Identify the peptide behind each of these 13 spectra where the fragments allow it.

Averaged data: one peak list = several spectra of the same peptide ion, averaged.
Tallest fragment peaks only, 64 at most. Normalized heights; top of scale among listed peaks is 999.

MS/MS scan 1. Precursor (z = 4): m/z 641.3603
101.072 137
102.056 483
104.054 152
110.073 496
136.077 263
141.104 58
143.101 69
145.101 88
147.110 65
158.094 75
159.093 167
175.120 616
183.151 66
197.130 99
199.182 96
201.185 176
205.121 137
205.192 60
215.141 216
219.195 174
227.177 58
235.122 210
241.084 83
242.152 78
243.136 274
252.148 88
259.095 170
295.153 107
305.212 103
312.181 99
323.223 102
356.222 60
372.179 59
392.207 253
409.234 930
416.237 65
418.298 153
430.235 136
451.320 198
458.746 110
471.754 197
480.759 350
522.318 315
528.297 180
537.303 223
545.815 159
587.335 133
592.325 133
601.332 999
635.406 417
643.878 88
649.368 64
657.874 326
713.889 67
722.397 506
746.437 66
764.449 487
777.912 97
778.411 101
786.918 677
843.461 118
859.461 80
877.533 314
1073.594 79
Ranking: {"[iTRAQ8plex]-TTNTHTLQIEEILELLPHR": 0.99}
Molecular formula: C106[13C]7H188N31[15N]O35
Matched intensity: 82%
Peak assignments: 101.072 -> immonium Q, 102.056 -> immonium E, 110.073 -> immonium H, 158.094 -> y1-NH3, 175.120 -> y1, 197.130 -> internal-TL-H2O, 199.182 -> internal-IL-CO, 205.121 -> y3^2, 215.141 -> internal-TL, 227.177 -> internal-IL, 235.122 -> internal-PH, 241.084 -> internal-EE-H2O, 242.152 -> internal-LQ, 243.136 -> internal-IE, 259.095 -> internal-EE, 295.153 -> y2-NH3, 305.212 -> tag ion, 312.181 -> y2, 356.222 -> internal-EIL, 372.179 -> internal-IEE, 392.207 -> y3-NH3, 409.234 -> y3, 430.235 -> b5^2, 471.754 -> b6-H2O^2, 480.759 -> b6^2, 522.318 -> y4, 528.297 -> b7-H2O^2, 537.303 -> b7^2, 592.325 -> b8-H2O^2, 601.332 -> b8^2, 635.406 -> y5, 649.368 -> b9-NH3^2, 657.874 -> b9^2, 713.889 -> b10-NH3^2, 722.397 -> b4, 746.437 -> y6-H2O, 764.449 -> y6, 777.912 -> b11-H2O^2, 778.411 -> b11-NH3^2, 786.918 -> b11^2, 843.461 -> b12^2, 859.461 -> b5, 877.533 -> y7, 1073.594 -> b7

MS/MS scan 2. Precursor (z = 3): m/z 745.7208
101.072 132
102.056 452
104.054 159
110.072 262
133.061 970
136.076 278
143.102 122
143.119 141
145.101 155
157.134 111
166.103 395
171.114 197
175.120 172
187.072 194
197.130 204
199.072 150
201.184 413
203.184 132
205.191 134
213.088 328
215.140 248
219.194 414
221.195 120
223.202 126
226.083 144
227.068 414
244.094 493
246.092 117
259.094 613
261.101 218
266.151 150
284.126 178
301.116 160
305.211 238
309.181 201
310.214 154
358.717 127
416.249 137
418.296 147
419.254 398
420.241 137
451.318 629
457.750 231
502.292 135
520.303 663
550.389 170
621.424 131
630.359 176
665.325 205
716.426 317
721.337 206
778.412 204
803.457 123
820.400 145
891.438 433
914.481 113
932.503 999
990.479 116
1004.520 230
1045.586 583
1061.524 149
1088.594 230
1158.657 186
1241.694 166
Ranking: {"[iTRAQ8plex]-NTPVSELITLGENMGLEN": 0.90}
Molecular formula: C88[13C]7H159N24[15N]O34S
Matched intensity: 37%
Peak assignments: 102.056 -> immonium E, 104.054 -> immonium M, 133.061 -> y1, 244.094 -> y2-H2O, 301.116 -> internal-GEN, 305.211 -> tag ion, 419.254 -> b1, 502.292 -> b2-H2O, 520.303 -> b2, 716.426 -> b4, 803.457 -> b5, 914.481 -> b6-H2O, 932.503 -> b6, 1045.586 -> b7, 1158.657 -> b8, 1241.694 -> b9-H2O

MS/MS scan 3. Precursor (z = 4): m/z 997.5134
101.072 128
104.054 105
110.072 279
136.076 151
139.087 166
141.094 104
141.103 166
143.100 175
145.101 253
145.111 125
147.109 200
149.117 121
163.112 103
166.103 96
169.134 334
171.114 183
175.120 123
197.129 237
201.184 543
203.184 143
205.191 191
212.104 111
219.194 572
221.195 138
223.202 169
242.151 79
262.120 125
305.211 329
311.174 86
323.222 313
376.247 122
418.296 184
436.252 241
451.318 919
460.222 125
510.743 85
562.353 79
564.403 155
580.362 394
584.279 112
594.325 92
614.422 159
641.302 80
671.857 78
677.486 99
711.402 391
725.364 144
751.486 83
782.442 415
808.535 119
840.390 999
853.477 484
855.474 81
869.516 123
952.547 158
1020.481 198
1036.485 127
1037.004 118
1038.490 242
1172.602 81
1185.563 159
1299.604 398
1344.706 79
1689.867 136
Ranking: {"[iTRAQ8plex]-MGTMDPTFNPVITDDSAAFSEK[iTRAQ8plex]AVAAMEK[iTRAQ8plex]": 0.90}
Molecular formula: C153[13C]21H280N41[15N]3O55S3
Matched intensity: 53%
Peak assignments: 104.054 -> immonium M, 169.134 -> internal-PV-CO, 171.114 -> internal-AV, 197.129 -> internal-PV, 212.104 -> internal-NP, 242.151 -> internal-AVA, 262.120 -> internal-FN, 305.211 -> tag ion, 311.174 -> internal-NPV, 436.252 -> b1, 451.318 -> y1, 460.222 -> internal-PTFN, 562.353 -> y2-H2O, 580.362 -> y2, 594.325 -> b3, 711.402 -> y3, 725.364 -> b4, 782.442 -> y4, 840.390 -> b5, 853.477 -> y5, 952.547 -> y6, 1020.481 -> b7-H2O, 1038.490 -> b7, 1185.563 -> b8, 1299.604 -> b9

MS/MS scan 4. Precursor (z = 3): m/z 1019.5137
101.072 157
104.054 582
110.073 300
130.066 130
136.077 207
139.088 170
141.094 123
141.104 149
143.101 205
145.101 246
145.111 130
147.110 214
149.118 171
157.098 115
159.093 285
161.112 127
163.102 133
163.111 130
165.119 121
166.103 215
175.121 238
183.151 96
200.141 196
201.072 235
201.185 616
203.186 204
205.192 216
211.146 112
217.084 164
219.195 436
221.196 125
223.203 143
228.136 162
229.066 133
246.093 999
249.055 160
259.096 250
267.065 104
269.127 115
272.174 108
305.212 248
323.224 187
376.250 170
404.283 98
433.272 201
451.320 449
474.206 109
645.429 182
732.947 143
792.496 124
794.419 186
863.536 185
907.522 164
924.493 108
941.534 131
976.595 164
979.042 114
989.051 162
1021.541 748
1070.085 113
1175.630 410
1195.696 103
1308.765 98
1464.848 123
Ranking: {"[iTRAQ8plex]-Q[Gln->pyro-Glu]VLFALTSDDGDQGFPGNLGATVQYR": 0.60}
Peak assignments: 101.072 -> immonium Q, 136.077 -> immonium Y, 175.121 -> y1, 305.212 -> tag ion, 794.419 -> y7, 907.522 -> y8, 1021.541 -> y9, 1175.630 -> y11

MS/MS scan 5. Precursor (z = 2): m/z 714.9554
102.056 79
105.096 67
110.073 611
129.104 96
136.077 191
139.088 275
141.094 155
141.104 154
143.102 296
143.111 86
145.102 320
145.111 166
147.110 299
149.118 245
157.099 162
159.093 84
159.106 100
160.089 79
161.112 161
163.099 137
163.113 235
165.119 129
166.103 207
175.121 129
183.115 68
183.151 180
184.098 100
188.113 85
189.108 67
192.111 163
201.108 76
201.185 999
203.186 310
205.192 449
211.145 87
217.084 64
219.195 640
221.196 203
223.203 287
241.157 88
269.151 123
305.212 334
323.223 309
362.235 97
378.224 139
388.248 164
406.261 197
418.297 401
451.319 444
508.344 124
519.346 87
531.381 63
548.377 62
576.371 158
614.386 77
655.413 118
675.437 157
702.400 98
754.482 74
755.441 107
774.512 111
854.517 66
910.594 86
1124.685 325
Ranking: {"[iTRAQ8plex]-TIGVVFGK[iTRAQ8plex]": 0.90}
Molecular formula: C53[13C]14H113N15[15N]2O16
Matched intensity: 15%
Peak assignments: 305.212 -> tag ion, 406.261 -> b1, 451.319 -> y1, 508.344 -> y2, 519.346 -> b2, 548.377 -> a3, 576.371 -> b3, 655.413 -> y3, 675.437 -> b4, 754.482 -> y4, 774.512 -> b5

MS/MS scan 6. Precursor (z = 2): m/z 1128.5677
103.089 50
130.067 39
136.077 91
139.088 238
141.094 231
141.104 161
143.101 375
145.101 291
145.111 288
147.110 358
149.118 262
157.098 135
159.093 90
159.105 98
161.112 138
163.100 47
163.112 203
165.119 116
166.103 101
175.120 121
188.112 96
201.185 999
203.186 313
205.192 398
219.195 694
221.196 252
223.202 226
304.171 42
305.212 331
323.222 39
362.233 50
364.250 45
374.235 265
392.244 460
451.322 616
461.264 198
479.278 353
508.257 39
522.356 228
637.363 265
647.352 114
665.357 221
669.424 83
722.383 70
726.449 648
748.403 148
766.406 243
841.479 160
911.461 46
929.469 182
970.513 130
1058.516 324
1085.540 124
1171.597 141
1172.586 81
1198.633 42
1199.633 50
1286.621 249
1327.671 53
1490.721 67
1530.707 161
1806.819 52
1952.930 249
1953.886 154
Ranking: {"[iTRAQ8plex]-SSWTYELDEN[Deamidated]GFAK[iTRAQ8plex]": 0.99}
Molecular formula: C88[13C]14H150N22[15N]2O33
Matched intensity: 45%
Peak assignments: 136.077 -> immonium Y, 159.093 -> immonium W, 305.212 -> tag ion, 364.250 -> a1, 392.244 -> b1, 451.322 -> y1, 461.264 -> b2-H2O, 479.278 -> b2, 522.356 -> y2, 637.363 -> a3, 647.352 -> b3-H2O, 665.357 -> b3, 669.424 -> y3, 726.449 -> y4, 748.403 -> b4-H2O, 766.406 -> b4, 841.479 -> y5, 911.461 -> b5-H2O, 929.469 -> b5, 970.513 -> y6, 1058.516 -> b6, 1085.540 -> y7, 1171.597 -> b7, 1172.586 -> b7 M+1, 1198.633 -> y8, 1199.633 -> y8 M+1, 1286.621 -> b8, 1327.671 -> y9, 1490.721 -> y10, 1530.707 -> b10

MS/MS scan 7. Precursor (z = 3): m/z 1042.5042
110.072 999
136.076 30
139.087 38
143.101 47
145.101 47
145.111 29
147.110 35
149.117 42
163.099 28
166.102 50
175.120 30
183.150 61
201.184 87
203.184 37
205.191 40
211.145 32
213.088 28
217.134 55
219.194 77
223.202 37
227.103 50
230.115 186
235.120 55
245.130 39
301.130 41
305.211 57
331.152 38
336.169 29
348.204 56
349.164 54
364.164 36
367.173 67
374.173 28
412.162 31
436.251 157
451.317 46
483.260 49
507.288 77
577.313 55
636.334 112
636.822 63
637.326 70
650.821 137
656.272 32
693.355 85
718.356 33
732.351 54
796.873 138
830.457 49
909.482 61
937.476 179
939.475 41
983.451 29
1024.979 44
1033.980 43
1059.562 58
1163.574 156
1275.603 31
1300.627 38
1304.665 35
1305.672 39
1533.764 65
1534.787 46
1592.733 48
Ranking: {"[iTRAQ8plex]-MAEGPFPEHYEPFETPLGTNPLHPN": 0.99}
Molecular formula: C136[13C]7H205N34[15N]O42S
Matched intensity: 79%
Peak assignments: 110.072 -> immonium H, 136.076 -> immonium Y, 183.150 -> internal-PL-CO, 211.145 -> internal-PL, 213.088 -> y2-NH3, 217.134 -> internal-PF-CO, 227.103 -> internal-PE, 230.115 -> y2, 235.120 -> internal-HP, 245.130 -> internal-PF, 301.130 -> internal-HY, 305.211 -> tag ion, 348.204 -> internal-PLH, 349.164 -> y3-H2O, 364.164 -> internal-PEH, 367.173 -> y3, 374.173 -> internal-FPE, 436.251 -> b1, 483.260 -> internal-PLGTN, 507.288 -> b2, 577.313 -> y5, 636.334 -> b3, 636.822 -> y12-NH3^2, 637.326 -> y12-NH3^2 M+1, 650.821 -> b9^2, 656.272 -> internal-PEHYE, 693.355 -> b4, 732.351 -> b10^2, 796.873 -> b11^2, 909.482 -> a6, 937.476 -> b6, 983.451 -> b14^2, 1024.979 -> b15-H2O^2, 1033.980 -> b15^2, 1059.562 -> y10, 1163.574 -> b8, 1300.627 -> b9, 1533.764 -> y14, 1534.787 -> y14 M+1, 1592.733 -> b11

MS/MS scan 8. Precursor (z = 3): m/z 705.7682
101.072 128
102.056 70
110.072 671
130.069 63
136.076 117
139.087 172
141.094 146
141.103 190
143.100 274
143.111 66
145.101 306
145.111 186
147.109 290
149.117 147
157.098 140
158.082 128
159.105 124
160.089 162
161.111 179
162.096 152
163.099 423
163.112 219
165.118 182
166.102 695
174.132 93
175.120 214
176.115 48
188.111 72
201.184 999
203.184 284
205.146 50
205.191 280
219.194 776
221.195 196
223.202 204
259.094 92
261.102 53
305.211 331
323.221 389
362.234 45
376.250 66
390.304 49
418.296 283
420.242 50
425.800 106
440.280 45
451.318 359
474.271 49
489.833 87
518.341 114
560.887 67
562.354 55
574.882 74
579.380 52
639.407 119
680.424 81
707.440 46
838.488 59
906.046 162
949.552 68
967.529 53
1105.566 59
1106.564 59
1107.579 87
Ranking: {"[iTRAQ8plex]-LK[iTRAQ8plex]QGIESATQK[iTRAQ8plex]": 0.90}
Molecular formula: C72[13C]21H163N24[15N]3O27
Matched intensity: 17%
Peak assignments: 101.072 -> immonium Q, 102.056 -> immonium E, 305.211 -> tag ion, 390.304 -> a1, 418.296 -> b1, 425.800 -> b2^2, 451.318 -> y1, 489.833 -> b3^2, 518.341 -> b4^2, 562.354 -> y2-NH3, 574.882 -> b5^2, 579.380 -> y2, 639.407 -> b6^2, 680.424 -> y3, 838.488 -> y5, 967.529 -> y6

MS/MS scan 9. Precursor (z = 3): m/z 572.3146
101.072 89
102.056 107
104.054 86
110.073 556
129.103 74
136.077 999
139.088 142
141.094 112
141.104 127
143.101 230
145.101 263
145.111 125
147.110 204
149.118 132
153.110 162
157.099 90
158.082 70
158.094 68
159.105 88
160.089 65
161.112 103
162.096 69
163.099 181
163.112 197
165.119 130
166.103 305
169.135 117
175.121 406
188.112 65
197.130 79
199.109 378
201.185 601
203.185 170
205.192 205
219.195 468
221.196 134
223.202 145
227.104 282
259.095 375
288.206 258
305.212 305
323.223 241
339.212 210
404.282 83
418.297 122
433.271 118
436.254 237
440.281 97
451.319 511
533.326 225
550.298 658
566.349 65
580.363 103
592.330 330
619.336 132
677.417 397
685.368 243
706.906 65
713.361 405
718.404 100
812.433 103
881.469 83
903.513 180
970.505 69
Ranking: {"[iTRAQ8plex]-MNYVPEPEK[iTRAQ8plex]": 0.99}
Molecular formula: C63[13C]14H123N17[15N]2O22S
Matched intensity: 34%
Peak assignments: 102.056 -> immonium E, 104.054 -> immonium M, 136.077 -> immonium Y, 305.212 -> tag ion, 339.212 -> y3^2, 436.254 -> b1, 451.319 -> y1, 550.298 -> b2, 580.363 -> y2, 677.417 -> y3, 685.368 -> a3, 713.361 -> b3, 812.433 -> b4, 903.513 -> y5

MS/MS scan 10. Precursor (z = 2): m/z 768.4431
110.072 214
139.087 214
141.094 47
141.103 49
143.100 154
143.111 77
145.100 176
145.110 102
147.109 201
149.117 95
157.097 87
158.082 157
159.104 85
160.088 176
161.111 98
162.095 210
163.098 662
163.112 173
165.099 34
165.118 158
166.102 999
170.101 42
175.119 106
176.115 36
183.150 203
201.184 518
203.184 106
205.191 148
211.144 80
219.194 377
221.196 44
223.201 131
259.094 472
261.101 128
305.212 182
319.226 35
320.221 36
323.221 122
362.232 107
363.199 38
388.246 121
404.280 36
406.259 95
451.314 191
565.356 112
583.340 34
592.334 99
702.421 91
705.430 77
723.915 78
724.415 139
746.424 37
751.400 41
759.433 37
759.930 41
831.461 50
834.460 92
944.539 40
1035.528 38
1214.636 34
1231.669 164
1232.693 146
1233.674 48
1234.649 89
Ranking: {"[iTRAQ8plex]-TWLEHNK[iTRAQ8plex]": 0.90}
Molecular formula: C56[13C]14H110N18[15N]2O18
Matched intensity: 15%
Peak assignments: 110.072 -> immonium H, 305.212 -> tag ion, 406.259 -> b1, 451.314 -> y1, 565.356 -> y2, 592.334 -> b2, 702.421 -> y3, 705.430 -> b3, 759.433 -> prec-H2O^2, 759.930 -> prec-NH3^2, 831.461 -> y4, 834.460 -> b4, 944.539 -> y5

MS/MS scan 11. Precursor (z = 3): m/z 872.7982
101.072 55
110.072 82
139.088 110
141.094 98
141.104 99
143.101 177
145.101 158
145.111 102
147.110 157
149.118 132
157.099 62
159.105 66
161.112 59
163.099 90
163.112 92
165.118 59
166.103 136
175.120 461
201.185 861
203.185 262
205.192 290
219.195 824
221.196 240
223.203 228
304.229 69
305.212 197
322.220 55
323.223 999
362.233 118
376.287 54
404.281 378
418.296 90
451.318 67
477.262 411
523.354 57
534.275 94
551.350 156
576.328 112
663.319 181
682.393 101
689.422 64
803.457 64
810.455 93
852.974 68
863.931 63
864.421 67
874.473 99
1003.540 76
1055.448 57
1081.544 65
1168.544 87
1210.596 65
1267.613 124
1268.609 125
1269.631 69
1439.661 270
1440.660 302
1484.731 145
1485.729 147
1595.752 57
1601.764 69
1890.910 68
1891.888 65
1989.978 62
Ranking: {"[iTRAQ8plex]-SEPIK[iTRAQ8plex]GDLLNYDEVMER": 0.90}
Molecular formula: C100[13C]14H186N28[15N]2O37S
Matched intensity: 10%
Peak assignments: 175.120 -> y1, 305.212 -> tag ion, 534.275 -> y4, 663.319 -> y5, 1055.448 -> y8, 1168.544 -> y9

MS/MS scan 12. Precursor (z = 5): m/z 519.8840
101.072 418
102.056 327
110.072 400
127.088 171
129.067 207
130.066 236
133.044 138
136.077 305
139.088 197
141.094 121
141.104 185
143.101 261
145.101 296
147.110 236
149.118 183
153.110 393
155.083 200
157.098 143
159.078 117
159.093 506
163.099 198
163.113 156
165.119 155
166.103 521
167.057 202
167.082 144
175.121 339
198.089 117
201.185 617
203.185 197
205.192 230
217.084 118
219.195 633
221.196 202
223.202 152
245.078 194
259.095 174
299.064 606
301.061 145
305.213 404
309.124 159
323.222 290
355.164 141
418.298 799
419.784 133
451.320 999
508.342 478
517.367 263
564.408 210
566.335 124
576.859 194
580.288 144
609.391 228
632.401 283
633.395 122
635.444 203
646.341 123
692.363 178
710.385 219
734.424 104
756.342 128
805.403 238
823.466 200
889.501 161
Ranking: {"[iTRAQ8plex]-IVDEQPGAEC[Carbamidomethyl]QLIGTATGK[iTRAQ8plex]": 0.90}
Molecular formula: C97[13C]14H187N29[15N]2O37S
Matched intensity: 29%
Peak assignments: 101.072 -> immonium Q, 102.056 -> immonium E, 133.044 -> immonium C(cam), 305.213 -> tag ion, 355.164 -> internal-EQP, 418.298 -> b1, 451.320 -> y1, 508.342 -> y2, 517.367 -> b2, 609.391 -> y3, 632.401 -> b3, 633.395 -> b3 M+1, 889.501 -> b5

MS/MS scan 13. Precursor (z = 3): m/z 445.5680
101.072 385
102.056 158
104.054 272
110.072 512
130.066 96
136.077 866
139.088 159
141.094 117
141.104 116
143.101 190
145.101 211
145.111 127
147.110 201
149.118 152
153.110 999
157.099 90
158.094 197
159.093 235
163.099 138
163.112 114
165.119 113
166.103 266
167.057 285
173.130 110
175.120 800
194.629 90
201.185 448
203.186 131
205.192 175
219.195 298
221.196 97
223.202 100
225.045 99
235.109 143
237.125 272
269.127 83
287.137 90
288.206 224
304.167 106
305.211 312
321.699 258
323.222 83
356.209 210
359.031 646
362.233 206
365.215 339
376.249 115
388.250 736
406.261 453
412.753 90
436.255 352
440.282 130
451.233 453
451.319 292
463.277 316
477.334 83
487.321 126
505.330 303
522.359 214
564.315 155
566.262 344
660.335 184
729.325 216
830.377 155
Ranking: {"[iTRAQ8plex]-TVTYDFER": 0.99}
Molecular formula: C53[13C]7H91N14[15N]O19
Matched intensity: 29%
Peak assignments: 102.056 -> immonium E, 136.077 -> immonium Y, 158.094 -> y1-NH3, 175.120 -> y1, 287.137 -> y2-NH3, 304.167 -> y2, 305.211 -> tag ion, 406.261 -> b1, 451.233 -> y3, 477.334 -> a2, 487.321 -> b2-H2O, 505.330 -> b2, 566.262 -> y4, 729.325 -> y5, 830.377 -> y6

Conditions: Sample organism: Escherichia coli. Fragmentation mode: HCD.